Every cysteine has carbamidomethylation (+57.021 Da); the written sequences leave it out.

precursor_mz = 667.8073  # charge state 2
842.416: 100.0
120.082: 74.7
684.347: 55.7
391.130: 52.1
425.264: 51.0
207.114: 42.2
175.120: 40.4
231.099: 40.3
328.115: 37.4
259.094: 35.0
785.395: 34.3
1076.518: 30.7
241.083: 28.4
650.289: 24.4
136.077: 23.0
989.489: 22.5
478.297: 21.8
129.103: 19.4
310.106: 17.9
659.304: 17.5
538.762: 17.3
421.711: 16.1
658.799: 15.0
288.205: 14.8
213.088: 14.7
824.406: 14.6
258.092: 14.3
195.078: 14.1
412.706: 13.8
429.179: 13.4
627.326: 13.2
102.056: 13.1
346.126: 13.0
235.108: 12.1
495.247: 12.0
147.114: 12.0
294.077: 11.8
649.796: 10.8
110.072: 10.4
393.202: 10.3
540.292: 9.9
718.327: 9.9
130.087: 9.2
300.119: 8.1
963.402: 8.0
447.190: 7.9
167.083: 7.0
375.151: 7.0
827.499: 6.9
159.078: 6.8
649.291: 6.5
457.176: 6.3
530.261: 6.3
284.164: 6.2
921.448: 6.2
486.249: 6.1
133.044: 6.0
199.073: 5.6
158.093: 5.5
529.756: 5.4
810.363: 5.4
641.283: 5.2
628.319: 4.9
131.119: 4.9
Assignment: EESFGTGSDHIR
Probability correct: 0.80
Other candidates: EESFGTGSDHLR, probability 0.15
Mass alone cannot separate the I and L versions.
Observed mass: 1333.600 Da
Fragment ions (best match): 842.416 y8 | 120.082 F immonium | 684.347 y6 | 425.264 y3 | 207.114 int(SF-CO) | 175.120 y1 | 231.099 a2 | 328.115 b3-H2O | 259.094 b2 | 785.395 y7 | 1076.518 y10 | 241.083 b2-H2O | 989.489 y9 | 659.304 prec-H2O(2+) M+1 | 538.762 y10(2+) | 421.711 y8(2+) | 658.799 prec-H2O(2+) | 288.205 y2 | 824.406 y8-H2O | 412.706 y8-H2O(2+) | 627.326 y5 | 102.056 a1 | 346.126 b3 | 235.108 int(SF) | 495.247 y9(2+) | 110.072 H immonium | 393.202 y7(2+) | 540.292 y4 | 159.078 int(GT) | 530.261 y10-H2O(2+) M+1 | 158.093 y1-NH3 | 529.756 y10-H2O(2+)

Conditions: Sampled organism(s): Homo sapiens. The sample: method: Q Exactive, LC-MS/MS. MS2 fragmentation method: HCD.